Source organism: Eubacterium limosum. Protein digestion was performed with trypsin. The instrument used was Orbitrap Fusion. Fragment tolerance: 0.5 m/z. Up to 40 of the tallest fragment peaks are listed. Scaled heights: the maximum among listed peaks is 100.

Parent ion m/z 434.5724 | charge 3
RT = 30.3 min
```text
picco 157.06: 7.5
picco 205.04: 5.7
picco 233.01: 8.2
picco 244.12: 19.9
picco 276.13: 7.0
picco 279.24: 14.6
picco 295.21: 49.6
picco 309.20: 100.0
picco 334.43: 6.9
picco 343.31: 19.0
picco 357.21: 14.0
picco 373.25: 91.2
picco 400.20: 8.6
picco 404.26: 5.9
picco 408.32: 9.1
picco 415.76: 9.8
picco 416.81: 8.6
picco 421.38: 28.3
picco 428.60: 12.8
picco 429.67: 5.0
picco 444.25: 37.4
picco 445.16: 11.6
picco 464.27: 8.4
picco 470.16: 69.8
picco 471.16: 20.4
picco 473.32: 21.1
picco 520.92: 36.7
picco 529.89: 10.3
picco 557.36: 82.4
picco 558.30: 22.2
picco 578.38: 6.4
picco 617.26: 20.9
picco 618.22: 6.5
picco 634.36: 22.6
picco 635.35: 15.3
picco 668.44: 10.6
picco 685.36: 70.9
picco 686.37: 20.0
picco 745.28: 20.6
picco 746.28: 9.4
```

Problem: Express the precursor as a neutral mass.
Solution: The value is 1300.695 Da, the product of (m/z − 1.00728) and 3.

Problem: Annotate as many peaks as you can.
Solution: y(2) = 244.12; y(5)^2+ = 279.24; a(3) = 295.21; b(5)^2+ = 309.20; y(6)^2+ = 343.31; y(3) = 357.21; b(6)^2+ = 373.25; precursor-H2O^3+ = 428.60; y(4) = 444.25; y(4) 13C = 445.16; b(8)-H2O^2+ = 464.27; b(4) = 470.16; b(4) 13C = 471.16; b(8)^2+ = 473.32; b(9)-H2O^2+ = 520.92; b(9)^2+ = 529.89; y(5) = 557.36; y(5) 13C = 558.30; b(10)^2+ = 578.38; b(5) = 617.26; b(5) 13C = 618.22; y(6) = 685.36; y(6) 13C = 686.37; b(6) = 745.28; b(6) 13C = 746.28

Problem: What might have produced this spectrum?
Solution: HGQFFQLSLPK
Estimated confidence: 0.99
Not ruled out: nothing close

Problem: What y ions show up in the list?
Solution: y2, y3, y4, y5 and y6.

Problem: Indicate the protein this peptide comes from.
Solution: Anaerobic sulfite reductase subunit B (asrB_1, A0A6N3H4P5), residues 35 to 45 (shared; other genes: 1).

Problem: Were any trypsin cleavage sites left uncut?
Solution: The peptide contains none.

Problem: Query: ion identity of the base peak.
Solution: m/z 309.20 is due to b(5)^2+, that is, the first 5 residues (HGQFF), charge 2+.